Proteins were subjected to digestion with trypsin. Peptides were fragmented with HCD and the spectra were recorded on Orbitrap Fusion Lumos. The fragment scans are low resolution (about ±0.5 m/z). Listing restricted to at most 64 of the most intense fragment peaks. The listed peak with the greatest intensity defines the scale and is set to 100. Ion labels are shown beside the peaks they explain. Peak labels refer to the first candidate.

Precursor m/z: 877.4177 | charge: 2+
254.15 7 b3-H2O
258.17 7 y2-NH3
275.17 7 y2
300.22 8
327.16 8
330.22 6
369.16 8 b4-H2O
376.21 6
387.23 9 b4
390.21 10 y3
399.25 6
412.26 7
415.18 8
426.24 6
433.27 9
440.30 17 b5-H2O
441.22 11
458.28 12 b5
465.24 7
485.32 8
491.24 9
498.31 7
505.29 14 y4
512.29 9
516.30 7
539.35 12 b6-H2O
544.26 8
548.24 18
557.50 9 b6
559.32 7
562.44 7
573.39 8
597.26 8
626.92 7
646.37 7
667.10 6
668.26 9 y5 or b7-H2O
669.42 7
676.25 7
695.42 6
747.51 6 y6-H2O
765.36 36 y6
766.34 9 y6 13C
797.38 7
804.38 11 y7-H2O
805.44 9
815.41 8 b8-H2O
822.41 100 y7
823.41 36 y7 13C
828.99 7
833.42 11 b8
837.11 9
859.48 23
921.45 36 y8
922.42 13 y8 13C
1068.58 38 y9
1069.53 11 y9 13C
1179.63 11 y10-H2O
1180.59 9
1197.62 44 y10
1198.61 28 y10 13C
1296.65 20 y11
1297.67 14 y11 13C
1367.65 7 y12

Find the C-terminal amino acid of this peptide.
Lysine, written K.

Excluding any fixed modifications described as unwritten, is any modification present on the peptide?
No.

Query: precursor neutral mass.
Taking the proton mass 1.00728 off the m/z and then multiplying by 2 gives 1752.821 Da.

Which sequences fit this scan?
GTLDAVEFVGPYDDQK
Chance of being right: 99%
Not ruled out: none

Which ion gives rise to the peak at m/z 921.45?
The signal at m/z 921.45 is annotated y8: the last 8 residues (VGPYDDQK), charge 1+.

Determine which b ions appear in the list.
b4, b5, b6 and b8.